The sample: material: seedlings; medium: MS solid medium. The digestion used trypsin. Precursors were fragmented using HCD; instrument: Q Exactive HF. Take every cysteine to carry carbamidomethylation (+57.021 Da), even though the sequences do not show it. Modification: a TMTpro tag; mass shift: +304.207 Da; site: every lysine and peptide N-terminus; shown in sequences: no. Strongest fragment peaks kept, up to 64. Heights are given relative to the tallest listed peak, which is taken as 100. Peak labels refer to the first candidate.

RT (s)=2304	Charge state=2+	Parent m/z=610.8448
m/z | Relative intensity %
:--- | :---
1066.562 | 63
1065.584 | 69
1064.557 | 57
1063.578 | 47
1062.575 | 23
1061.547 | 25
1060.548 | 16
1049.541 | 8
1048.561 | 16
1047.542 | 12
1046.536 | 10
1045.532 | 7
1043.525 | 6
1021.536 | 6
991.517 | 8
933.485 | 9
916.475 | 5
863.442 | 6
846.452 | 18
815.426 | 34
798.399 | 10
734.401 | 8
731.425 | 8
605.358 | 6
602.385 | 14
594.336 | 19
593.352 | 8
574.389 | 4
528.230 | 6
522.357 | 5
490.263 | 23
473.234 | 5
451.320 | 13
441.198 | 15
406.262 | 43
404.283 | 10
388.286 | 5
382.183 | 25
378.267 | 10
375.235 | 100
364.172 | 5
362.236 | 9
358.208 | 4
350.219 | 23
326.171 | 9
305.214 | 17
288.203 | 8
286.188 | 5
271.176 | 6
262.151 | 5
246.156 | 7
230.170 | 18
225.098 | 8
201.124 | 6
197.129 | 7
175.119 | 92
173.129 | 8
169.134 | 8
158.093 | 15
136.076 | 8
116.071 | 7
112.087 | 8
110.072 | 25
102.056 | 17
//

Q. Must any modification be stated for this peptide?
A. Yes, it has deamidation on N5.

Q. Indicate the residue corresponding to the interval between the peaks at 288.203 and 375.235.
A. Difference 87.032, in line with serine (S) (residue mass 87.032).

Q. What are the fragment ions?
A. y1 at 175.119 | y2 at 288.203 | y3 at 375.235 | y4 at 490.263 | y7 at 815.426 | b1 at 406.262 | b3 at 602.385 | b4 at 731.425 | b5 at 846.452 | b6 at 933.485 | y1-17 at 158.093 | y2-17 at 271.176 | y3-17 at 358.208 | y4-17 at 473.234 | y7-17 at 798.399 | a1 at 378.267 | a3 at 574.389 | int(PVE) at 326.171 | int(PVEN[Deamidated]) at 441.198 | int(PVEN[Deamidated]S) at 528.230 | imm(E) at 102.056 | imm(R-17) at 112.087 | tag ion at 305.214

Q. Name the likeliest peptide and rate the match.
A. TPVEN[Deamidated]SLR
Match confidence: 0.99

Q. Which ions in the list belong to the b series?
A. b1, b3, b4, b5 and b6.